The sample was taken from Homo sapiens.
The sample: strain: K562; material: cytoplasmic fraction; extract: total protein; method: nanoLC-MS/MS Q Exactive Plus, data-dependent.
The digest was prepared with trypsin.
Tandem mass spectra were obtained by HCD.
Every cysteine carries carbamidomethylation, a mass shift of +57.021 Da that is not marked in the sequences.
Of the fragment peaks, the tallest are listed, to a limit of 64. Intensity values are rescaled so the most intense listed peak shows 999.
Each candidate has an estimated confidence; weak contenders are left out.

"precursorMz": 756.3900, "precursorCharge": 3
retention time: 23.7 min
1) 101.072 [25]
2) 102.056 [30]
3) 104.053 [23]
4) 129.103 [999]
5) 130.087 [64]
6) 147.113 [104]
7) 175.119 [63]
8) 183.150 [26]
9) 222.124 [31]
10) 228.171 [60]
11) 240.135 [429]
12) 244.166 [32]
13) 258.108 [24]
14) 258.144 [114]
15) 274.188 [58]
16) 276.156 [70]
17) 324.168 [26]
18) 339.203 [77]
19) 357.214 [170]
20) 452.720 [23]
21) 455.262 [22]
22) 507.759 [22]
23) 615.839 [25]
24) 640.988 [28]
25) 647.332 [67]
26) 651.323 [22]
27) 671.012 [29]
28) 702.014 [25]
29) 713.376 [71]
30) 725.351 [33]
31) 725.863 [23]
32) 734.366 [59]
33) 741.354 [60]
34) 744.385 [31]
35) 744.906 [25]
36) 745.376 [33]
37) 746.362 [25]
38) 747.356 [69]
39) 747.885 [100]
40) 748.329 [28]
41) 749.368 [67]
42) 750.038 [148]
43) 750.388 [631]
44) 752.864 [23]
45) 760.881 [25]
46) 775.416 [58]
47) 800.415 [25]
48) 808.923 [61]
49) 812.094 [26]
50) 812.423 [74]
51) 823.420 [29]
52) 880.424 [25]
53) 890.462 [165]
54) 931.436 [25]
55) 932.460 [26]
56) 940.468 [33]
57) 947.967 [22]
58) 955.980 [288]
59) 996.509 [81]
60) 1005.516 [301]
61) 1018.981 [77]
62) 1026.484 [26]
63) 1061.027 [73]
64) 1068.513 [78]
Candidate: EKVMYEKEAKQQEEKIEK (0.90)
PTMs: none
Theoretical neutral mass: 2266.1515 Da
Error: -1.5 ppm
Explained intensity: 71%
Bond coverage: 9 of 17
Source protein: Tubulin-specific chaperone A (TBCA, O75347)
Position in protein: 22-39
Taxon: Homo sapiens
Measured neutral mass: 2266.148 Da
Residues whose order the peaks leave open: E6-E8, A9-Q12, E13-I16
Identified fragments: 147.113 y1, 276.156 y2, 775.416 y6, 615.839 y10++, 808.923 y13++, 890.462 y14++, 955.980 y15++, 1005.516 y16++, 713.376 y17+++, 258.144 b2, 357.214 b3, 651.323 b5, 996.509 b16++, 1061.027 b17++, 129.103 y1-H2O, 130.087 y1-NH3, 507.759 y8-NH3++, 800.415 y13-NH3++, 240.135 b2-H2O, 339.203 b3-H2O, 102.056 a1, 750.388 precursor-H2O+++, 228.171 int KV, 258.108 int QE, 101.072 immonium Q, 104.053 immonium M